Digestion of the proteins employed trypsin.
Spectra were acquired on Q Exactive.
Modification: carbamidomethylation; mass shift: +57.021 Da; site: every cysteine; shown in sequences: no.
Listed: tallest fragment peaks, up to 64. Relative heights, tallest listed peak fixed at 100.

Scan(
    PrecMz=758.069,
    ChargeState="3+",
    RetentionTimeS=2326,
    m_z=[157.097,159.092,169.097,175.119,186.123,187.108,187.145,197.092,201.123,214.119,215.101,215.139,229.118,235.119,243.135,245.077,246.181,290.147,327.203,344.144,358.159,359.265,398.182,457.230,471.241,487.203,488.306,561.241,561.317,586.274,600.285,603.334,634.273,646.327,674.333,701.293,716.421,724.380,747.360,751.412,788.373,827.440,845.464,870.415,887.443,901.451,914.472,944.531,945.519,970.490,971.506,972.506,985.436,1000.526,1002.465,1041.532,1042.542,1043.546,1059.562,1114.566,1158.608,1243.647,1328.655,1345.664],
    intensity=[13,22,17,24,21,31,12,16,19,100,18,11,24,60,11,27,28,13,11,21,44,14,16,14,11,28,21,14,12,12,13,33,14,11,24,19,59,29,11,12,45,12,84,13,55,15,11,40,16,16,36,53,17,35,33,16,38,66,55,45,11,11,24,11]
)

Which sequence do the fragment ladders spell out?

Neutral mass 2271.185 Da (precursor m/z 758.069, 3+).

y series, read from the C-terminus, beginning at water plus a proton (19.018):
y2 246.181: +227.163 = a gap that could be K + V
y3 359.265: +113.084 = L/I
y4 488.306: +129.041 = E
y5 603.334: +115.028 = D
y6 716.421: +113.087 = L/I
y7 845.464: +129.043 = E
y8 944.531: +99.067 = V
y9 1059.562: +115.031 = D
Gap between the last y ion and the whole peptide (MH+): 1212.63 = unidentified residues

The b ions, taken from the N-terminus, build up from a proton (1.007):
b2 214.119: +213.112 = a gap that could be G + R, or N + V
b3 327.203: +113.084 = L/I
b5 561.317: +234.114 = a gap that could be A + Y, or F + S, or H + P
b6 724.380: +163.063 = Y
b7 887.443: +163.063 = Y
b8 1000.526: +113.083 = L/I
b9 1114.566: +114.040 = N
b11 1328.655: +214.089 = a gap that could be D + V

b 1114.566 plus y 1059.562 differs from the neutral mass plus two protons by 99.07 = V

That gives <213.112>L<234.114>YYLNVDVELDEL<227.163>; these steps do not settle the rest. Each L may be isoleucine.

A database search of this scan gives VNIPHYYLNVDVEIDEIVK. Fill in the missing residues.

- VN: calculated 213.111, observed 213.112
- PH: calculated 234.112, observed 234.114
- VK: calculated 227.163, observed 227.163
Calculated mass 2271.179 Da; observed 2271.185 Da.

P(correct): 99%
Interpreted peaks:
m/z 186.123: a2
m/z 187.108: int(VD-CO)
m/z 197.092: b2-NH3
m/z 201.123: int(VE-CO)
m/z 214.119: b2
m/z 215.101: int(VD)
m/z 215.139: int(EI-CO)
m/z 229.118: int(VE)
m/z 235.119: int(PH)
m/z 243.135: int(EI)
m/z 245.077: int(DE)
m/z 246.181: y2
m/z 327.203: b3
m/z 344.144: int(DVE)
m/z 358.159: int(EID)
m/z 359.265: y3
m/z 398.182: int(PHY)
m/z 457.230: int(DVEI)
m/z 487.203: int(EIDE)
m/z 488.306: y4
m/z 561.317: b5
m/z 603.334: y5
m/z 674.333: int(PHYYL)
m/z 716.421: y6
m/z 724.380: b6
m/z 788.373: int(PHYYLN)
m/z 845.464: y7
m/z 870.415: b7-NH3
m/z 887.443: b7
m/z 944.531: y8
m/z 1000.526: b8
m/z 1042.542: y9-NH3
m/z 1059.562: y9
m/z 1114.566: b9
m/z 1328.655: b11